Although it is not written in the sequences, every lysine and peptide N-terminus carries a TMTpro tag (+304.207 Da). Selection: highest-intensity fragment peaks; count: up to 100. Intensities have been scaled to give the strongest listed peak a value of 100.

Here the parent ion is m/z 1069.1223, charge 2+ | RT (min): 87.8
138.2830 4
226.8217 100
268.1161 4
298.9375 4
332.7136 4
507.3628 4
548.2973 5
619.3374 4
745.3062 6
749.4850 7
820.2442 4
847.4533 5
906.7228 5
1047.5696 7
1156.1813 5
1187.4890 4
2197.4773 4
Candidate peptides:
1. AGDAVESIILDGIQK (very likely, 90%)
PTMs: only the fixed ones
Molecular formula: C82[13C]14H163N19[15N]4O30
Theoretical neutral mass: 2136.2287 Da
Backbone bonds with an ion: 5 of 14
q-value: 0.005
From protein: Peptidyl-tRNA hydrolase (pth, Q6MJR3)
Residues: 166-180
Taxon: Bdellovibrio bacteriovorus
Fragment annotation:
548.2973: b3
619.3374: b4
749.4850: y4
847.4533: b6
1047.5696: b8

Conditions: Species sampled: Bdellovibrio bacteriovorus HD100. Experimental condition: strain: HD100 and K-12 MG1655; material: cell pellet; genotype: wild type; medium: Ca/HEPES buffer. Digested with trypsin. The mass spectrometer was Orbitrap Fusion Lumos.